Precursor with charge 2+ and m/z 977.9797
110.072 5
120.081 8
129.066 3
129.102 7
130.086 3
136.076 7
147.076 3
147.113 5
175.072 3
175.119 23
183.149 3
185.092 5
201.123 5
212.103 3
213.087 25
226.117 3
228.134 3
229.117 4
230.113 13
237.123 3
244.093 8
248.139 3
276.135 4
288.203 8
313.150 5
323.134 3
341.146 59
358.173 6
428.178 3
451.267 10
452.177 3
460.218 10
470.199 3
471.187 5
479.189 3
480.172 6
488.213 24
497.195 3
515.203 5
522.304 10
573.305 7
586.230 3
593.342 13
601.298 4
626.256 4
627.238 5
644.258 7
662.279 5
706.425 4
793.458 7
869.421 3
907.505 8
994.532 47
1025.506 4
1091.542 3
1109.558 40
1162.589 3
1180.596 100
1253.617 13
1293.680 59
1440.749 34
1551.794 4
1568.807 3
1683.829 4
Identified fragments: {"120.08": "immonium F", "136.08": "immonium Y", "147.08": "a2", "175.07": "b2", "175.12": "y1", "185.09": "int. SP", "201.12": "int. SL", "213.09": "int. PD", "244.09": "int. DQ", "248.14": "int. QF-CO", "276.14": "int. QF", "288.20": "y2", "341.15": "int. PDQ", "428.18": "int. SPDQ", "451.27": "y3", "488.21": "int. PDQF", "497.20": "b5-H2O", "522.30": "y4", "593.34": "y5", "601.30": "int. PDQFI", "662.28": "b6", "706.43": "y6", "793.46": "y7", "907.51": "y8", "994.53": "y9", "1091.54": "y10-H2O", "1109.56": "y10", "1162.59": "y11-H2O", "1180.60": "y11", "1293.68": "y12", "1440.75": "y13", "1551.79": "y14-NH3", "1568.81": "y14", "1683.83": "y15"}
Match: SSPDQFIADSNSLAAYLR
Estimated probability: 99%
Mods: none; Chemical formula: C85H131N23O30; Calculated mass: 1953.9432 Da; Precursor mass error: +0.8 ppm; Share of listed intensity explained: 79%; Backbone bonds with an ion: 16 of 17; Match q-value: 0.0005; Protein: Transmembrane protein 209 (LOC118265886, A0A9R0CZK8); Position in protein: 137-154; Protein's organism: Spodoptera frugiperda; Measured neutral mass: 1953.945 Da

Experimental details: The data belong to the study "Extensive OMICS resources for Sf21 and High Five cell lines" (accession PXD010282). Species listed for the study: Spodoptera frugiperda and Trichoplusia ni. Conditions of this sample: strain: Sf21; material: cells; extract: tryptic peptides, high pH reversed-phase prefractionated; method: MaxQuant Andromeda peak list, HCD FTMS. The enzyme used for digestion was trypsin. Peaks come from MaxQuant's processed lists, in which most multiply charged fragments are given as 1+.